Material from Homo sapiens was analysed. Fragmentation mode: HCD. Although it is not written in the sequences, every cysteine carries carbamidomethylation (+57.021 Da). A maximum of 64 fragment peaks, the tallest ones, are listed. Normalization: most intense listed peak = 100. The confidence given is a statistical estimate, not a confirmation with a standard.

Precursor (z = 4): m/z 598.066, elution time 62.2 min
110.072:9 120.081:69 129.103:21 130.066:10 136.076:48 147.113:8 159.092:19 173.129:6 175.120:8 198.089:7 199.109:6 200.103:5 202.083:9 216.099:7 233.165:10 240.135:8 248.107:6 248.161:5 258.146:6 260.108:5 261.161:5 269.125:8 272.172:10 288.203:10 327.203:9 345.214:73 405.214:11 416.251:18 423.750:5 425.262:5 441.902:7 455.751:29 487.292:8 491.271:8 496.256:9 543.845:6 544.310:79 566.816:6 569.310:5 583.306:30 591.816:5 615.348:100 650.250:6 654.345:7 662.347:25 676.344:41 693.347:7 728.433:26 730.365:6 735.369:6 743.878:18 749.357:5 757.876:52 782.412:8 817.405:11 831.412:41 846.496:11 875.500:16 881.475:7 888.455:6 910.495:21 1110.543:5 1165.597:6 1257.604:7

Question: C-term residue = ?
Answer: Lysine (K)

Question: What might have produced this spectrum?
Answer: KEFPEVHLGQWYFIAGAAPTK
Confidence: high

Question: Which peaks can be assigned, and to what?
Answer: 615.348 y7 | 544.310 y6 | 345.214 y3 | 120.081 immonium F | 757.876 b12 2+ | 136.076 immonium Y | 676.344 b11 2+ | 831.412 b13 2+ | 583.306 b10 2+ | 728.433 y8 | 662.347 y18 3+ | 129.103 y1-H2O | 159.092 immonium W | 416.251 y4 | 875.500 y9 | 405.214 b3 | 233.165 internal-FI-CO | 327.203 y3-H2O | 110.072 immonium H | 147.113 y1 | 487.292 y5 | 240.135 b2-H2O | 199.109 internal-PT | 258.146 b2 | 1165.597 b10 | 248.161 y2 | 200.103 internal-AGA | 261.161 internal-FI | 749.357 b12-NH3 2+

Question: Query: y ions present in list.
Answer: y1, y2, y3, y4, y5, y6, y7, y8, y9 and y18.

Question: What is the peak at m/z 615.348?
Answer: That's y7 at m/z 615.348, in other words the last 7 residues (AGAAPTK), charge 1+.